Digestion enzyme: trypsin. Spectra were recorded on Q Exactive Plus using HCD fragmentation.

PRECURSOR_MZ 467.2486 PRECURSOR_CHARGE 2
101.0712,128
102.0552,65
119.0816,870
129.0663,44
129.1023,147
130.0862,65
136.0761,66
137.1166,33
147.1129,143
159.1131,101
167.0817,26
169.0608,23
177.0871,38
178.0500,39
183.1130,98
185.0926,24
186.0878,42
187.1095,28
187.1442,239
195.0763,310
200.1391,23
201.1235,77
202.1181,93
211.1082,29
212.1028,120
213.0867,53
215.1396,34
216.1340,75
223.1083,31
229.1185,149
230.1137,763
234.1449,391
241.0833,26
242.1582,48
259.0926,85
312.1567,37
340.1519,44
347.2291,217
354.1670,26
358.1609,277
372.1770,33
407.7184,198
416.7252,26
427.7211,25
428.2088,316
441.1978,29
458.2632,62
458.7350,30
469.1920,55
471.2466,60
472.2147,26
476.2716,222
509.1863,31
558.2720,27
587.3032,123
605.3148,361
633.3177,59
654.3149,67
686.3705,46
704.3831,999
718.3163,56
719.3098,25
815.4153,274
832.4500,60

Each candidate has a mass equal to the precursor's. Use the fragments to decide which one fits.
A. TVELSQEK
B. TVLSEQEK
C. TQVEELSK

Result: C, TQVEELSK.

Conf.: confident, 99%
What each peak is:
Q immonium 101.07
E immonium 102.06
y1-H2O 129.10
y1-NH3 130.09
y1 147.11
int. LS-H2O 183.11
int. LS 201.12
a2 202.12
int. VE-H2O 211.11
b2-H2O 212.10
b2-NH3 213.09
y2-H2O 216.13
int. VE 229.12
b2 230.11
y2 234.14
int. EE-H2O 241.08
int. EE 259.09
b3-NH3 312.16
int. VEE-H2O 340.15
y3 347.23
int. EEL-H2O 354.17
int. VEE 358.16
int. EEL 372.18
y7-H2O 2+ 407.72
y7 2+ 416.73
b4-NH3 441.20
y4-H2O 458.26
prec-NH3 2+ 458.74
int. VEEL 471.25
y4 476.27
y5-H2O 587.30
y5 605.31
y6-H2O 686.37
y6 704.38
y7-NH3 815.42